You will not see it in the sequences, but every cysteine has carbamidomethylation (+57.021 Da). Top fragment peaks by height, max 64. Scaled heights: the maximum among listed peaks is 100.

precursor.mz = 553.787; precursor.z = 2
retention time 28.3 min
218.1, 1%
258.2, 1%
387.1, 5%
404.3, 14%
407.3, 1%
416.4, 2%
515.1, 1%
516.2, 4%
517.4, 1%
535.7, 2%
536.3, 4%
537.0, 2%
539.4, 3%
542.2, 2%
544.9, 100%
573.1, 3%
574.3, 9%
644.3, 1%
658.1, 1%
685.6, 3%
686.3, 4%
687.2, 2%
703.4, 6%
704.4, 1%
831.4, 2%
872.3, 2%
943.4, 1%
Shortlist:
  QFQEGIWAK, confident, 99%
Calculated mass: 1105.5556 Da
Matched intensity: 75%
Cleavages seen: 2 of 8
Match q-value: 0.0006
Organism: Trypanosoma brucei
Residues whose order the peaks leave open: Q1-F2, Q3-E4, G5-K9
Marked peaks:
| m/z | ion |
|---|---|
| 544.9 | p-H2O 2+ |
| 404.3 | y3 or b3 |
| 574.3 | y5 |
| 516.2 | b4-NH3 |
| 573.1 | b5-NH3 |
| 416.4 | y7 2+ |
| 831.4 | y7 |

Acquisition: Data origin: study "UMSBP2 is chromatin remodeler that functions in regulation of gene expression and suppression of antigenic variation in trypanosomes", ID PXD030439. The sample comes from Trypanosoma brucei. Recorded for this sample: material: cell lysate; treatment: affinity pull-down with TbUMSBP2 bait; extract: high-salt eluate, SDS-PAGE gel band, tryptic digest. Enzymatic digestion was performed using trypsin. The measurements used LTQ Orbitrap as the mass spectrometer and CID for fragmentation. MS2 resolution: low (0.5 m/z tolerance).